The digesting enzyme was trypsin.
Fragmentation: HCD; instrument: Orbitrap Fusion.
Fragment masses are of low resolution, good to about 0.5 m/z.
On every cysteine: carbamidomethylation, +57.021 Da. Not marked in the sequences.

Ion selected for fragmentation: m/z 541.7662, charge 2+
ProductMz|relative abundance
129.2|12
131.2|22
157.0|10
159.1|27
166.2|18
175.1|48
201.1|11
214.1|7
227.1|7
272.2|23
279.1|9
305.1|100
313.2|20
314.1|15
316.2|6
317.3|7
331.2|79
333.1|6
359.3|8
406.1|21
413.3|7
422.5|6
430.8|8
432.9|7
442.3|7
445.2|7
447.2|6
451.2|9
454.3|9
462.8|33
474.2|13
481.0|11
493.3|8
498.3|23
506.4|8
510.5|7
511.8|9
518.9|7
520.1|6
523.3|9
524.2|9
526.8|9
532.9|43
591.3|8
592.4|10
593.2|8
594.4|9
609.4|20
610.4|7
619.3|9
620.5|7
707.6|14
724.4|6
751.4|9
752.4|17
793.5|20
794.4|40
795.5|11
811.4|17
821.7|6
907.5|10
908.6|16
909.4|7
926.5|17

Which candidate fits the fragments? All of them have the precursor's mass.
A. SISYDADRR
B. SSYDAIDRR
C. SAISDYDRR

C
In terms of matched b and y ions, the counts are 10 for A, 7 for B and 16 for C.

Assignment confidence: very high, 99%
Fragment ions: 131.2 [a2], 159.1 [b2], 175.1 [y1], 272.2 [b3], 305.1 [y4++], 313.2 [y2-H2O], 331.2 [y2], 359.3 [b4], 462.8 [y7++], 474.2 [b5], 498.3 [y8++], 532.9 [parent-H2O++], 591.3 [y4-H2O], 592.4 [y4-NH3], 609.4 [y4], 610.4 [y4 isotope], 619.3 [b6-H2O], 724.4 [y5], 752.4 [b7], 794.4 [y6-NH3], 795.5 [y6-NH3 isotope], 811.4 [y6], 908.6 [b8], 909.4 [b8 isotope]